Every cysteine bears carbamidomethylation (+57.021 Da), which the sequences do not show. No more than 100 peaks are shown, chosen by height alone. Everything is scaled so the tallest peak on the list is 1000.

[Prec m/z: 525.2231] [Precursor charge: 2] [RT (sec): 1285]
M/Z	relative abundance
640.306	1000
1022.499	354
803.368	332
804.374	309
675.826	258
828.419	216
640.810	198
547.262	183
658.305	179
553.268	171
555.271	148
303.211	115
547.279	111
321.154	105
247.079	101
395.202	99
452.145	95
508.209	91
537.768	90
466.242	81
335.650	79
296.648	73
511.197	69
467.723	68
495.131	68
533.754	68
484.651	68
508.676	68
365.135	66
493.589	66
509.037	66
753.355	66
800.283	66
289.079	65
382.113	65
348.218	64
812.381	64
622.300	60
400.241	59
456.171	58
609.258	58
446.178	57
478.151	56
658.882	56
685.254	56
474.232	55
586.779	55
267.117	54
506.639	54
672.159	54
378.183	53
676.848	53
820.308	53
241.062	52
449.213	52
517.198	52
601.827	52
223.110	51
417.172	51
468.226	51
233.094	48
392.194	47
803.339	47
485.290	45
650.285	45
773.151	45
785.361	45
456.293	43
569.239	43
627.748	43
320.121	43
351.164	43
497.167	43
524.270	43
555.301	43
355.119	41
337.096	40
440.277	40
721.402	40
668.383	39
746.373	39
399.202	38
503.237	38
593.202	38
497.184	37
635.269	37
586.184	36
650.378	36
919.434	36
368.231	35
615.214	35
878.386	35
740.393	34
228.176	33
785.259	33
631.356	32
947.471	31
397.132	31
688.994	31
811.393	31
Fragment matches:
* 395.202 = y3
* 466.242 = y4
* 553.268 = y5
* 640.306 = y6
* 803.368 = y7
* 247.079 = b2
* 497.167 = b4
* 321.154 = y2-NH3
* 378.183 = y3-NH3
* 449.213 = y4-NH3
* 622.300 = y6-H2O
* 785.361 = y7-H2O
* 804.374 = y7 isotope
Match: DMYSSAGYR (confident, 99%)
Formula: C44H64N12O16S; Monoisotopic mass: 1048.4284 Da; Error: +3.1 ppm; Matched intensity: 30%; Bond coverage: 5 of 8; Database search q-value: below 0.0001; Source protein: Type I restriction-modification system specificity subunit (CCNA_00657, A0A0H3C7H7); Residues: 265-273; Organism: Caulobacter vibrioides; Observed mass: 1048.432 Da; Order not fixed by the main ion series: D1-M2, G7-R9

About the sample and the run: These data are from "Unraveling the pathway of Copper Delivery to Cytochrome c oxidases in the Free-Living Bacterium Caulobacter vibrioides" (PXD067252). Source species: Caulobacter vibrioides NA1000. Sample conditions: strain: NA1000; material: whole cells. Enzyme used for proteolysis: trypsin. The peptides were measured on timsTOF Pro.